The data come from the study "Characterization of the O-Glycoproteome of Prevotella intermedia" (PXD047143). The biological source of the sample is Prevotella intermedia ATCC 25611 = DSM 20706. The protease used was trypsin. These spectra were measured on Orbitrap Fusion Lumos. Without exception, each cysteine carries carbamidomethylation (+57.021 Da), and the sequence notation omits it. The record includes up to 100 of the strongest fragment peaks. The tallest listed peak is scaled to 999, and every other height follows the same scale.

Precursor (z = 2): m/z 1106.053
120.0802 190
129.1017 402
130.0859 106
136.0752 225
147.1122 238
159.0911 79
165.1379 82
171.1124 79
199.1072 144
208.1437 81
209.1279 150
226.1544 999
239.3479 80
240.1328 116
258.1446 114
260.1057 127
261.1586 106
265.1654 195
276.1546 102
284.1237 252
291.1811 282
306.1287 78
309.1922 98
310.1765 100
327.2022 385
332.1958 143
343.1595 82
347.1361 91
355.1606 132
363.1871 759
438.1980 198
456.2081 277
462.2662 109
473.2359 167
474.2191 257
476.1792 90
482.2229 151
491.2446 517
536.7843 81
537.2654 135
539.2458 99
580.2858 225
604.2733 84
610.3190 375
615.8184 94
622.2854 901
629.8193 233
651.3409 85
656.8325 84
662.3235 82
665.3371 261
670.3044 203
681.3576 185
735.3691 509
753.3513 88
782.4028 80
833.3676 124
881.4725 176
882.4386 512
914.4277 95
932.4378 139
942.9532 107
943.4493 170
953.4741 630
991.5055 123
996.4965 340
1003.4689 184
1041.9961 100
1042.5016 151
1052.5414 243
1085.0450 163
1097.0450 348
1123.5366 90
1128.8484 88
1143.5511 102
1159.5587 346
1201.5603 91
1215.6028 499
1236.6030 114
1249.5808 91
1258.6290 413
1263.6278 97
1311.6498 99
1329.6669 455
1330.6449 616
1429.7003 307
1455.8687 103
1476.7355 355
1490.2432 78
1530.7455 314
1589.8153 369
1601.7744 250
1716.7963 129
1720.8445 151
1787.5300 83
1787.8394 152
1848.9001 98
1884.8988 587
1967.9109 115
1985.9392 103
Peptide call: KPTPADATVDYVAFLMQSEK (prob. 0.99)
Mods: none | Formula: C99H155N23O32S | Monoisotopic mass: 2210.0929 Da | Intensity explained: 78% | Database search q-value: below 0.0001 | Measured neutral mass: 2210.091 Da
Identified fragments: 226.15 b_2+, 622.29 y_5+, 363.19 y_3+, 953.47 y_8+, 1884.90 y_17+, 491.24 y_4+, 882.44 y_7+, 735.37 y_6+, 1215.60 y_10+, 1329.67 b_13+, 1258.63 b_12+, 129.10 y_1-H2O+, 327.20 b_3+, 610.32 b_6+, 1589.82 b_15+, 1476.74 b_14+, 1097.05 parent-H2O++, 1159.56 b_11+, 996.50 b_10+, 1530.75 y_13+, 1429.70 y_12+, 456.21 int PADAT, 665.34 b_13++, 474.22 y_4-NH3+, 284.12 int PAD, 1601.77 y_14+, 1052.54 y_9+, 147.11 y_1+, 629.82 b_12++, 136.08 imm. Y, 580.29 b_11++, 120.08 imm. F, 681.36 b_7+, 881.47 b_9+, 943.45 y_17++ M+1, 473.24 y_4-H2O+, 1787.84 y_16+, 1042.50 y_19++ M+1, 482.22 int PTPAD, 1720.84 b_16+, 209.13 b_2-NH3+, 199.11 int PT, 332.20 int AFL, 355.16 int PADA, 1716.80 y_15+, 260.11 int MQ, 258.14 y_2-H2O+, 942.95 y_17++, 130.09 y_1-NH3+, 261.16 int FL, 1985.94 y_18+, 276.15 y_2+, 1042.00 y_19++, 310.18 b_3-NH3+, 1311.65 b_13-H2O+, 309.19 b_3-H2O+, 1848.90 b_17+, 347.14 int MQS, 476.18 int MQSE, 604.27 y_5-H2O+, 208.14 b_2-H2O+, 782.40 b_8+, 171.11 int VA